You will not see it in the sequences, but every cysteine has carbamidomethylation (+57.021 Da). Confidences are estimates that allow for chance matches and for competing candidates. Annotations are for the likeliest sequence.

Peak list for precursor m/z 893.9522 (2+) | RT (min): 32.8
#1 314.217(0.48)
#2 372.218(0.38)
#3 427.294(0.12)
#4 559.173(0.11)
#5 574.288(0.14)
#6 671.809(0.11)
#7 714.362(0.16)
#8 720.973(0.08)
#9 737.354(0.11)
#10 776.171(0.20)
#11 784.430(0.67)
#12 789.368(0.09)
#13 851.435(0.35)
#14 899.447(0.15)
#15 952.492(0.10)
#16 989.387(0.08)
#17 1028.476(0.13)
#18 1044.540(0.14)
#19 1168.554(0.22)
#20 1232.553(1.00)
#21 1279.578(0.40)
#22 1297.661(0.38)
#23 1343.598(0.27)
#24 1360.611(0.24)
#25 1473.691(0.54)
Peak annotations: y11 1232.553, y7 784.430, y13 1473.691, y3 372.218, y12-NH3 1343.598, y12 1360.611, y11-CH4SO 1168.554, y8 899.447, y5 574.288, y9 1028.476, b4 427.294, y13^2 737.354, y12-H2O^2 671.809
ID: TLVIQGM[Oxidation]EDPISDPQK (prob. 0.99)
Mods: oxidation on M7 | Elemental formula: C76H127N19O28S | Calculated monoisotopic mass: 1785.8819 Da | Share of listed intensity explained: 61% | Backbone bonds with an ion: 8 of 15 | Neutral mass: 1785.890 Da | Residues the ladder does not order: T1-V3, G6-M7, P10-I11, S12-D13, P14-K16

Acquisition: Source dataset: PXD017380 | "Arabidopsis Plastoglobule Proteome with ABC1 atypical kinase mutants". Organism(s): Arabidopsis thaliana. Sample details: strain: Col-0; time: 2.5 weeks growth; medium: soil, 16 hour photoperiod. enzyme=trypsin. Note that the instrument was Q Exactive.